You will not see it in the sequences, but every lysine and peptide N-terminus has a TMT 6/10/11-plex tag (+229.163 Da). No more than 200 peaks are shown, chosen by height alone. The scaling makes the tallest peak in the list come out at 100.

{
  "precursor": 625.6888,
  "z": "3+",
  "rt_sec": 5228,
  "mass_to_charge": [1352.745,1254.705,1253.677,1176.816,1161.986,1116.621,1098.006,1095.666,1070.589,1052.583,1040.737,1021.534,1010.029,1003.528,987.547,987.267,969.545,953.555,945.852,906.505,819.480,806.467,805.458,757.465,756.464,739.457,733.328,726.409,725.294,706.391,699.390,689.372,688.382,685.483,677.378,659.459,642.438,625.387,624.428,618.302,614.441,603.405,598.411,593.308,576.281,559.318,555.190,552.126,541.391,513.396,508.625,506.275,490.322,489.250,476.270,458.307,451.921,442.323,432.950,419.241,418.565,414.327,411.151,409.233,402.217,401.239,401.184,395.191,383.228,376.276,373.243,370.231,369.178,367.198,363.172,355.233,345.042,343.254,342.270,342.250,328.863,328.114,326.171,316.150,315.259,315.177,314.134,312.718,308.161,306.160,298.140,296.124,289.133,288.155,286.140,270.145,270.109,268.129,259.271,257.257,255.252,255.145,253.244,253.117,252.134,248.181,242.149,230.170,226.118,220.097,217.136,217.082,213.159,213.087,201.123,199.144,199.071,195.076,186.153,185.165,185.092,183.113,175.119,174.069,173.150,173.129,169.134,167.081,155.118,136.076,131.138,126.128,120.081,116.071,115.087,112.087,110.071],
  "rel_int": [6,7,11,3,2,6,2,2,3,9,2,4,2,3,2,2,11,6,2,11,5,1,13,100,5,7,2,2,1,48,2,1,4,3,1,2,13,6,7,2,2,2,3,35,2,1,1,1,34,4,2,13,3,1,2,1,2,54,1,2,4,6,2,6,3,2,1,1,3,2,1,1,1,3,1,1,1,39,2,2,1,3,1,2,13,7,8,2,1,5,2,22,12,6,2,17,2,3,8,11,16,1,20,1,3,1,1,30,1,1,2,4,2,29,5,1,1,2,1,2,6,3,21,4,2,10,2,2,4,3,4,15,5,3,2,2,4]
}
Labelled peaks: 175.12 y1 +R, 306.16 y2 +M, 419.24 y3 +L, 506.28 y4 +S, 593.31 y5 +S, 706.39 y6 +L, 805.46 y7 +V, 906.51 y8 +T, 1021.53 y9 +D, 343.25 b1 +I, 442.32 b2 +V, 541.39 b3 +V, 642.44 b4 +T, 757.47 b5 +D, 969.55 b7 +PD, 1070.59 b8 +T, 289.13 y2-NH3, 402.22 y3-NH3, 489.25 y4-NH3, 576.28 y5-NH3, 288.16 y5-H2O++, 688.38 y6-H2O, 1003.53 y9-H2O, 739.46 b5-H2O, 1052.58 b8-H2O, 315.26 a1, 414.33 a2, 513.40 a3, 614.44 a4, 173.13 int VT-CO, 183.11 int VT-H2O, 185.09 int DP-CO, 185.17 int VL-CO, 199.07 int TD-H2O, 199.14 int VV, 201.12 int VT, 213.09 int DP, 213.16 int VL, 217.08 int TD, 296.12 int TDP-H2O, 298.14 int VTD-H2O, 314.13 int TDP, 316.15 int VTD, 328.11 int DPD, 401.24 int TVLS, 112.09 immonium R-NH3, 230.17 cleaved tag, 126.13 reporter, 131.14 reporter, 806.47 y7 isotope
Possible sequences: {"IVVTDPDTVLSSLMR": 0.99}
PTMs: only the fixed ones
Elemental formula: C79[13C]4H144N19[15N]O26S
Monoisotopic mass: 1874.0386 Da
Error: +3.2 ppm
Matched intensity: 69%
Cleavages seen: 14 of 14
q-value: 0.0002

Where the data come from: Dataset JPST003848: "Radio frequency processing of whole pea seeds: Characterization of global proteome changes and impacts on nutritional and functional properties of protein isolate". Organism of origin: Lathyrus oleraceus subsp. oleraceus. Sample conditions: material: seed protein isolate. The digestion used trypsin. MS/MS acquired on Q Exactive.